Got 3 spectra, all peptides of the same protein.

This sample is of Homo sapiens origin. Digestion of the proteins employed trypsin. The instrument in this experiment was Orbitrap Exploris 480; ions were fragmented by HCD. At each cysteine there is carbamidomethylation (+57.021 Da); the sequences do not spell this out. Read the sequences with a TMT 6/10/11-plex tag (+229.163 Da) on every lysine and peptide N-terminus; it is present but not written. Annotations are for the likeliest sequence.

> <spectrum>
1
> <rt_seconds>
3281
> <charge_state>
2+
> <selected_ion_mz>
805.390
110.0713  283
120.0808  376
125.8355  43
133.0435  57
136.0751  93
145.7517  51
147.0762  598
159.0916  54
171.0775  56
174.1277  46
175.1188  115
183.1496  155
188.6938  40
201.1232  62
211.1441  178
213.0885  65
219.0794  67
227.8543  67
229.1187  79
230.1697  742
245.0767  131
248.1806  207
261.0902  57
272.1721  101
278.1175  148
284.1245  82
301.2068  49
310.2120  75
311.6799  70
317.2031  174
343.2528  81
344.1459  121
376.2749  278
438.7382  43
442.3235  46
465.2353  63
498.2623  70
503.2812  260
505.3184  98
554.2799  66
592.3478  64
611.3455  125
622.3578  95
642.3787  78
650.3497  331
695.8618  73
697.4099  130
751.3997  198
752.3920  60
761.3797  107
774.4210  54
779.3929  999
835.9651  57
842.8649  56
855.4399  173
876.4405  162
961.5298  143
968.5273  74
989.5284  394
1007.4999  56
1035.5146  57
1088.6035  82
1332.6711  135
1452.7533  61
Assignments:
147.0762 y1
278.1175 y2
317.2031 b1
503.2812 b2
650.3497 b3
779.3929 b4
876.4405 b5
989.5284 b6
1088.6035 b7
1332.6711 b9
261.0902 y2-NH3
761.3797 b4-H2O
622.3578 a3
751.3997 a4
961.5298 a6
183.1496 int. PL-CO
201.1232 int. VE-CO
211.1441 int. PL
229.1187 int. VE
245.0767 int. ED
310.2120 int. PLV
344.1459 int. VED
554.2799 int. PLVED
120.0808 immonium F
159.0916 immonium W
230.1697 cleaved tag
Peptide candidates:
  SWFEPLVEDMQ: 99%

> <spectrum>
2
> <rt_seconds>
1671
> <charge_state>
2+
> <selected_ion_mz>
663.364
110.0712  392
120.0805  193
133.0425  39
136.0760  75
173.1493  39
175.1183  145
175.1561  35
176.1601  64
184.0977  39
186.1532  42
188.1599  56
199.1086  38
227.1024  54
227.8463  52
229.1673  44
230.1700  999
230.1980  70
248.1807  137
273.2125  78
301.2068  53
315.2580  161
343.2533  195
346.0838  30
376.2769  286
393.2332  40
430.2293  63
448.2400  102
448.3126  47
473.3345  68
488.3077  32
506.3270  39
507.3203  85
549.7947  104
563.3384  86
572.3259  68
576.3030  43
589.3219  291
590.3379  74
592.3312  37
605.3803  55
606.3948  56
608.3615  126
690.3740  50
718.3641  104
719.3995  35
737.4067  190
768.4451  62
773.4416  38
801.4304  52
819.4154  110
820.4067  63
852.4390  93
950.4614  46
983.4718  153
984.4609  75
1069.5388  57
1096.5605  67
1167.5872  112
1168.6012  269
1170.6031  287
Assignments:
376.2769 y1
507.3203 y2
608.3615 y3
737.4067 y4
852.4390 y5
983.4718 y6
343.2533 b1
589.3219 b3
718.3641 b4
819.4154 b5
950.4614 b6
719.3995 y4-H2O
315.2580 a1
690.3740 a4
230.1700 cleaved tag
Peptide candidates:
  LMDETMK: 99%

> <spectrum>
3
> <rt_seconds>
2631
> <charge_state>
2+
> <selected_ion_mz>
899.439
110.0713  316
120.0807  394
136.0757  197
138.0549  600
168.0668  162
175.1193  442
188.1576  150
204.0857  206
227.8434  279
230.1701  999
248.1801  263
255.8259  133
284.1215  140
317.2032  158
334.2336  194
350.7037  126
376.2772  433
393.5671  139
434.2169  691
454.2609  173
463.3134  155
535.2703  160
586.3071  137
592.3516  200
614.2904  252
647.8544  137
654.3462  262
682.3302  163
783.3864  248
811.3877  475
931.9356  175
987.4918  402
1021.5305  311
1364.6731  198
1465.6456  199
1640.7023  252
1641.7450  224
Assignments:
175.1193 y1
434.2169 y3
987.4918 y8
317.2032 b1
535.2703 b2
682.3302 b3
811.3877 b4
1021.5305 b6
1364.6731 b9
654.3462 a3
783.3864 a4
120.0807 immonium F
230.1701 cleaved tag
Peptide candidates:
  SW(+31.99)FEPLVEDMQR: 90%

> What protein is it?
Apolipoprotein E (APOE, P02649).

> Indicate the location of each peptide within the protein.
LMDETMK (81-87), SWFEPLVEDMQ (281-291), SWFEPLVEDMQR (281-292).

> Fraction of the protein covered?
Covered: 19 of 317 residues = 6%.